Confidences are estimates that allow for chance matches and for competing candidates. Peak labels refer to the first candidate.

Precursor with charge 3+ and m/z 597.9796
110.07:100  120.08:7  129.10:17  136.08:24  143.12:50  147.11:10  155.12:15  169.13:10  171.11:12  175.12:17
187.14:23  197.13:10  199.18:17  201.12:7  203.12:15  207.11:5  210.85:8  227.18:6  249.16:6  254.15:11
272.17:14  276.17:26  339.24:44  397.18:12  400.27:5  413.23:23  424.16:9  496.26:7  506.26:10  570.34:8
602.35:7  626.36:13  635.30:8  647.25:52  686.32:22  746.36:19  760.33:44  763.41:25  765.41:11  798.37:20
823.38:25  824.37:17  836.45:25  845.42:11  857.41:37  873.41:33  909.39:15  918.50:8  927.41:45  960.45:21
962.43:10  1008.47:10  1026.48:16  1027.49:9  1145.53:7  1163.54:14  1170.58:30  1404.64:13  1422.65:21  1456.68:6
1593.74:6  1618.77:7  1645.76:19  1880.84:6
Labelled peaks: 147.11 is y1 | 602.35 is y5 | 765.41 is y6 | 836.45 is y7 | 570.34 is b5 | 857.41 is b8 | 129.10 is y1-18 | 918.50 is y8-17 | 136.08 is immonium Y
What it could be: {"VRQSVGDDVAYNVELK": "90%"}
PTMs: none | Precursor mass error: +0.4 ppm | Explained intensity: 13% | Bonds covered: 6 of 15 | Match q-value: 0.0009 | Protein match: DNA ligase (ligA, O31498) | Protein positions: 100-115 | Taxon: Bacillus subtilis | Observed mass: 1790.917 Da | Order not fixed by the main ion series: V1-V5, G6-D8, N12-L15

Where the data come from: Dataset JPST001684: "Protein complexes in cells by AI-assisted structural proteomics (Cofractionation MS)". Sampled organism(s): Bacillus subtilis subsp. subtilis str. 168. Experimental condition: strain: 168. Proteolysis was carried out with trypsin. Data acquired on Q Exactive.